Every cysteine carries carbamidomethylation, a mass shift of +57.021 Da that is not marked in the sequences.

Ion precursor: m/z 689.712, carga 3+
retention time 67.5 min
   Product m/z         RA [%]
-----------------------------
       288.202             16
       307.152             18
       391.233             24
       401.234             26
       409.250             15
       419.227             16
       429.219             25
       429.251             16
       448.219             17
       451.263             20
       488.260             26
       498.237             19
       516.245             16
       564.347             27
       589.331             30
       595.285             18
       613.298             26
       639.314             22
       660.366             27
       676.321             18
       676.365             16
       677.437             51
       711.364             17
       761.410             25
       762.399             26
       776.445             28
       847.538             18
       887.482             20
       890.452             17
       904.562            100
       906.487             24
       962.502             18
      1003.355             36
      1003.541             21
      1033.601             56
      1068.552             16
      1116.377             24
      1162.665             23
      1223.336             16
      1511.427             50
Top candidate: PSLMSPPPVQEGGLLLYLR
Conf.: secure
PTMs: none | Elemental formula: C95H155N23O26S | Explained intensity: 46% | Bonds covered: 11 of 18 | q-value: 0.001 | Order taken from the database: P1-M4, P7-V9, G13-L14, L18-R19
Interpreted peaks: {"y2": 288.20, "y3": 451.26, "y4": 564.35, "y5": 677.44, "y7": 847.54, "y8": 904.56, "y9": 1033.60, "y14²⁺": 776.45, "b4": 429.22, "b5": 516.25, "b6": 613.30, "b9": 906.49, "b5-H2O": 498.24, "b6-H2O": 595.29, "int(PPPV)": 391.23}

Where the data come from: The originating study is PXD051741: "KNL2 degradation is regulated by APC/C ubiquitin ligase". organism=Arabidopsis thaliana. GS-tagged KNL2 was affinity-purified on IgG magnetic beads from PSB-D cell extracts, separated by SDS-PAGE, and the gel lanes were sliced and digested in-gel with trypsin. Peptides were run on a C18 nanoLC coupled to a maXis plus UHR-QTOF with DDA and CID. Protein cleavage by trypsin. MS instrument: maXis.